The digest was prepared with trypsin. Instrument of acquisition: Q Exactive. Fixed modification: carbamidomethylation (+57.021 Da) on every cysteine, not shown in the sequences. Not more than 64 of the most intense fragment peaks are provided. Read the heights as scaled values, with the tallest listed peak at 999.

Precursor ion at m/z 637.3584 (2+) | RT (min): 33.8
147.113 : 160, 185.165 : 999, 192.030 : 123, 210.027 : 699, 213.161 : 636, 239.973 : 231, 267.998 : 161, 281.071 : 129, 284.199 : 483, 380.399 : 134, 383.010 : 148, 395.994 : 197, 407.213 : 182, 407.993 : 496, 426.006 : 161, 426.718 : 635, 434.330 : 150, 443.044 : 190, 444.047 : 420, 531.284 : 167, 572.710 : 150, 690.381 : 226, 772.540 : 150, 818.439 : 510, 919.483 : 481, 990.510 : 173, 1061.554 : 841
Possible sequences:
1. LVAATGASAADKAK, probability 0.70
2. IVAATGASAADKAK, probability 0.20
I/L variants: identical fragment masses.
Observed mass: 1272.702 Da
Peaks accounted for, taking the likeliest candidate: 147.113 is y1, 185.165 is a2, 213.161 is b2, 284.199 is b3, 531.284 is y12^2, 690.381 is y7, 818.439 is y9, 919.483 is y10, 990.510 is y11, 1061.554 is y12